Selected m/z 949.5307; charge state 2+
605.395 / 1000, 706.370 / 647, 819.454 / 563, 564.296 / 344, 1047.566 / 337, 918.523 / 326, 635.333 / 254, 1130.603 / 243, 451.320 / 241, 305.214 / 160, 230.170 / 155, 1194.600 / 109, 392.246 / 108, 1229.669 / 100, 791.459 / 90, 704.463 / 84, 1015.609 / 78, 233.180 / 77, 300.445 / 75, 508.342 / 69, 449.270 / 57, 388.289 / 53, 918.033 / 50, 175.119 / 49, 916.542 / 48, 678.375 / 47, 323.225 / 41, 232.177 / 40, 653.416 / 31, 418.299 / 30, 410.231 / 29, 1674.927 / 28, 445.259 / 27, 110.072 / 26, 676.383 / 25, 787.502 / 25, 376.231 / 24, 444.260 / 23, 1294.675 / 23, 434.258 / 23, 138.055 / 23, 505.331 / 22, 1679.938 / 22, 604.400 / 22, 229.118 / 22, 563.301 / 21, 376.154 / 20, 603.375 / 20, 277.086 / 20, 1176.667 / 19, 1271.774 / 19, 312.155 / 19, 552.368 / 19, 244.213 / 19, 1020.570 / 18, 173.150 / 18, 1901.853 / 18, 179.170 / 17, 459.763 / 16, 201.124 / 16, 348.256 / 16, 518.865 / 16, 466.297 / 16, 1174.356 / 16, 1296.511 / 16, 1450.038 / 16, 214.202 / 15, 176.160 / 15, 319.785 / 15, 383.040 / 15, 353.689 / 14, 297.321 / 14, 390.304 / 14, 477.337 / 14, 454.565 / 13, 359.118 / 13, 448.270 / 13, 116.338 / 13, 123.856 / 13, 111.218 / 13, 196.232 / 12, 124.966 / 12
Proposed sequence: (+304.21)-SGDAAIVEM(+15.99)VPGK(+304.21) (confidence 99%)
Modified residues: a TMTpro tag on the N-terminus, oxidation on M9 and a TMTpro tag on K13 | Calculated monoisotopic mass: 1897.0476 Da | Bonds covered: 12 of 12 | Source protein: Elongation factor 1-alpha 2 (EEF1A2, Q05639) | Protein positions: 396-408 | Precursor neutral mass: 1897.047 Da | Order not fixed by the main ion series: none
Peaks accounted for: int. VE-CO 201.124 | int. VE 229.118 | int. EM(+15.99) 277.086 | whole tag 305.214 | int. VEM(+15.99) 376.154 | b1 392.246 | b2 449.270 | y1 451.320 | y2 508.342 | b3 564.296 | y3 605.395 | b4 635.333 | a5 678.375 | y4 704.463 | b5 706.370 | y5-CH4SO 787.502 | a6 791.459 | b6 819.454 | y6-CH4SO 916.542 | b7 918.523 | y7-CH4SO 1015.609 | b8 1047.566 | b9-CH4SO 1130.603 | b9 1194.600 | b10-CH4SO 1229.669

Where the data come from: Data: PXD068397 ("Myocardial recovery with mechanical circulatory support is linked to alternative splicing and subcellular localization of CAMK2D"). Sample organism: Homo sapiens. Digestion: trypsin. MS/MS acquired on Q Exactive HF-X. Fragment peaks have been charge-reduced to 1+ wherever their charge could be determined.